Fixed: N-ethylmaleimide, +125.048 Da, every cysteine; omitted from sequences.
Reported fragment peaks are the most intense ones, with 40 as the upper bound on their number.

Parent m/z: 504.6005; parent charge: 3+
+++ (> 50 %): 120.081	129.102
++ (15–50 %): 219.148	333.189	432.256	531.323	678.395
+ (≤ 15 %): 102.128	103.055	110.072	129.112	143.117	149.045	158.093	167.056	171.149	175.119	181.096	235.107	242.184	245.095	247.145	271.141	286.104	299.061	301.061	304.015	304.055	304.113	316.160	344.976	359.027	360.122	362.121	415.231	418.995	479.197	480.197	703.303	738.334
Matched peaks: 120.081: Imm-F; 129.112: Imm-R; 158.093: y1-NH3; 175.119: y1; 219.148: int. FV-CO; 235.107: int. FS; 247.145: int. FV; 271.141: b3; 286.104: int. SDT-H2O; 304.113: int. SDT; 316.160: y3-NH3; 333.189: y3; 415.231: y4-NH3; 432.256: y4; 531.323: y5; 678.395: y6; 703.303: b7-H2O
Leading candidate: QAAFSDTIFVVGTR, probable, 90%
PTMs: none | Molecular formula: C68H106N18O21 | Theoretical neutral mass: 1510.7780 Da | Precursor mass error: +1.1 ppm | Cleavages seen: 6 of 13 | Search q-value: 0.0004 | Protein: Glutamate/aspartate import solute-binding protein (gltI, P37902) | Protein positions: 123-136 | Organism: Escherichia coli | Neutral mass: 1510.780 Da | Stretches of unproven order: Q1-A3, F4-I8, G12-T13

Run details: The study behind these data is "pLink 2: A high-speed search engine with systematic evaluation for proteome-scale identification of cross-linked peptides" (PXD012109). Organism(s): Escherichia coli. Protein cleavage by trypsin. Fragmentation by HCD; spectra measured on Q Exactive.